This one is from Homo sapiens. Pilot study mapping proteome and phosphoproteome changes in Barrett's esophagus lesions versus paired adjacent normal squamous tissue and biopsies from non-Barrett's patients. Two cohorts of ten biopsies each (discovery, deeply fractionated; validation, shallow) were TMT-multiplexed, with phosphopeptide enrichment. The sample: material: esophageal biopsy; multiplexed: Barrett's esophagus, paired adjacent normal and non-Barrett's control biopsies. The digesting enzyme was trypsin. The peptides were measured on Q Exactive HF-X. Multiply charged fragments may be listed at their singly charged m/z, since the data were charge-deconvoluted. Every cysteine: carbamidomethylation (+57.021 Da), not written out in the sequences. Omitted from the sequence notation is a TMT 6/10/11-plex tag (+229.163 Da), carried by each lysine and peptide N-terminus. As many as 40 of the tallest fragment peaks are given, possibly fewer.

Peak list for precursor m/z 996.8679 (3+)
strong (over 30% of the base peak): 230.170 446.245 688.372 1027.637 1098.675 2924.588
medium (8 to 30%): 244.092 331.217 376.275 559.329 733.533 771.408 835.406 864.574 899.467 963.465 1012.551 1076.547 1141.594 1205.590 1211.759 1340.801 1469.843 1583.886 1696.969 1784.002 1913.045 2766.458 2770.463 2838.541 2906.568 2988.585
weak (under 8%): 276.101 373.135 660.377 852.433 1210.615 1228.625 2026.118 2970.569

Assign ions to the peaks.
{"whole tag": 230.17, "internal-NE": 244.09, "internal-M[+15.9949]Q": 276.10, "b(1)": 331.22, "internal-NEE": 373.14, "y(1)": 376.28, "b(2)": 446.25, "b(3)": 559.33, "a(4)": 660.38, "b(4)": 688.37, "y(2)": 733.53, "b(5)-CH4SO": 771.41, "b(5)": 835.41, "y(3)": 864.57, "b(6)-CH4SO": 899.47, "b(6)": 963.47, "b(7)-CH4SO": 1012.55, "y(4)": 1027.64, "b(7)": 1076.55, "y(5)": 1098.68, "b(8)-CH4SO": 1141.59, "b(8)": 1205.59, "y(6)": 1211.76, "b(9)-CH4SO": 1228.63, "y(7)": 1340.80, "y(8)": 1469.84, "y(9)": 1583.89, "y(10)": 1696.97, "y(11)": 1784.00, "y(12)": 1913.05, "y(13)": 2026.12, "p": 2988.59}

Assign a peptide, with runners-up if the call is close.
TDLEM[+15.9949]QIESLNEELAYMKK, 99%

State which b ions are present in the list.
b1, b2, b3, b4, b5, b6, b7 and b8.

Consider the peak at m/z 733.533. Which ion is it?
Ion y(2) is the peak at m/z 733.533: the last 2 residues (KK), charge 1+.

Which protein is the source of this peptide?
Keratin, type I cytoskeletal 12 (KRT12, Q99456), residues 247 to 265 (not unique: other genes encoding it, 1).

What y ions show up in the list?
y1, y2, y3, y4, y5, y6, y7, y8, y9, y10, y11, y12 and y13.